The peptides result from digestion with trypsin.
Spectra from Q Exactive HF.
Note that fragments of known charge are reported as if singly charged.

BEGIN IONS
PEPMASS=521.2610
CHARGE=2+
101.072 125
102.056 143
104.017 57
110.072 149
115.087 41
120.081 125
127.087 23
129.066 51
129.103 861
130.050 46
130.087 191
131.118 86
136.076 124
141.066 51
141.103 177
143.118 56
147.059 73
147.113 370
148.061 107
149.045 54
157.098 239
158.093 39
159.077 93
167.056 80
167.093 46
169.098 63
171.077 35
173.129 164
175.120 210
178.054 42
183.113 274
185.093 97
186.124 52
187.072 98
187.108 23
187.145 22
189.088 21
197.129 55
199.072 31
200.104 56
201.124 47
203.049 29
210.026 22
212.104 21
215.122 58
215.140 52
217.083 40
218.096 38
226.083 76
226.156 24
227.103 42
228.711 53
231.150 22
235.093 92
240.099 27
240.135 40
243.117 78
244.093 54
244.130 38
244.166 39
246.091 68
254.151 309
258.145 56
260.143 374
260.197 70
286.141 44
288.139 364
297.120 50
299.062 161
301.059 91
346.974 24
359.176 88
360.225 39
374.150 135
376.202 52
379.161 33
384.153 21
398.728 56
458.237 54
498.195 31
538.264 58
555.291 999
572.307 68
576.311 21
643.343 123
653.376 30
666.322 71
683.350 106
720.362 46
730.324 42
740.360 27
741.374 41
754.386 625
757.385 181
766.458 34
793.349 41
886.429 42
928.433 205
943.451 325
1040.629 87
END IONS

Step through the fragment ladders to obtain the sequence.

The neutral mass is 1040.507 Da for the 2+ precursor at m/z 521.2610.

Stepping through the y ions from the C-terminus, beginning from water plus a proton (19.018):
y1 175.120: +156.102 = R
y(n) 458.237: +283.117 = a mass that would fit P + W
y(n) 555.291: +97.054 = P
y(n) 683.350: +128.059 = Q
y(n) 754.386: +71.036 = A
y(n) 928.433: +174.047 = a mass that would fit S + S
Gap from the last y ion to MH+: 113.08 = L/I

For the b series, read from the N-terminus and start from a proton (1.007):
b2 288.139: +287.132 = a mass that would fit M + R, or T + W
b3 359.176: +71.037 = A

Reading, N- to C-terminus: L(174.047 Da)AQP(283.117 Da)R (unresolved stretches are given as masses). Leu and Ile weigh the same, so both are written L.

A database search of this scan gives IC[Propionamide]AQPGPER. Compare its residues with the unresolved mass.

174.047: C[Propionamide], 174.046 by calculation
283.117: GPE, 283.117 by calculation
The whole peptide comes to 1040.507 Da, against 1040.507 measured.

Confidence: 0.90
Assignments: imm. Q 101.072, imm. E 102.056, y1-NH3 158.093, y1 175.120, a2 260.143, b2 288.139, b3 359.176, internal C[Propionamide]AQ 374.150, y4 458.237, y5-NH3 538.264, y5 555.291, y6-NH3 666.322, y6 683.350, y7 754.386, y8 928.433